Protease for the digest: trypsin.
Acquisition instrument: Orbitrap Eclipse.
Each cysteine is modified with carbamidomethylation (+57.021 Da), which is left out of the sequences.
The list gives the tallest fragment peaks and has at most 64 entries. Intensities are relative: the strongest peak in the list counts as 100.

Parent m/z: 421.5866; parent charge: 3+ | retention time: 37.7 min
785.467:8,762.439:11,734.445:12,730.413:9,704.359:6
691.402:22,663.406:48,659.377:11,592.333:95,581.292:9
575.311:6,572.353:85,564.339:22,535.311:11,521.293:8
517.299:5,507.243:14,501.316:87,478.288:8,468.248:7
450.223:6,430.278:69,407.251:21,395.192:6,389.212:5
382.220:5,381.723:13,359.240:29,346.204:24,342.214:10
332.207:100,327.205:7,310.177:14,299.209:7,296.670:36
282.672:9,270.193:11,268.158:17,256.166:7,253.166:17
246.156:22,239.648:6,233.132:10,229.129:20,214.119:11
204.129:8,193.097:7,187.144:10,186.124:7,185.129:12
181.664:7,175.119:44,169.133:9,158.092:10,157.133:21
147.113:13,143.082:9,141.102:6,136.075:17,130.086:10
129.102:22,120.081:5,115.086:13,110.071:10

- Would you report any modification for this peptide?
  No, none to report.

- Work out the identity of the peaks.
  110.07 [imm. H], 115.09 [AA-CO internal], 143.08 [AA internal], 157.13 [AI-CO internal], 158.09 [y1-NH3], 175.12 [y1], 185.13 [AI internal], 204.13 [b3(2+)], 214.12 [GGV internal], 229.13 [y2-NH3], 239.65 [b4(2+)], 246.16 [y2], 253.17 [b2-NH3], 256.17 [AAI internal], 268.16 [b5(2+)], 270.19 [b2], 296.67 [b6(2+)], 327.21 [AAAI internal], 342.21 [y3-NH3], 346.20 [b7(2+)], 359.24 [y3], 381.72 [b8(2+)], 407.25 [b3], 430.28 [y4], 478.29 [b4], 501.32 [y5], 517.30 [b5-H2O], 535.31 [b5], 564.34 [a6], 572.35 [y6], 575.31 [b6-NH3], 592.33 [b6], 663.41 [a7], 691.40 [b7], 734.45 [a8], 762.44 [b8], 785.47 [y9]

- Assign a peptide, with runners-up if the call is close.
  LRHAGGVAAAIAR (99%)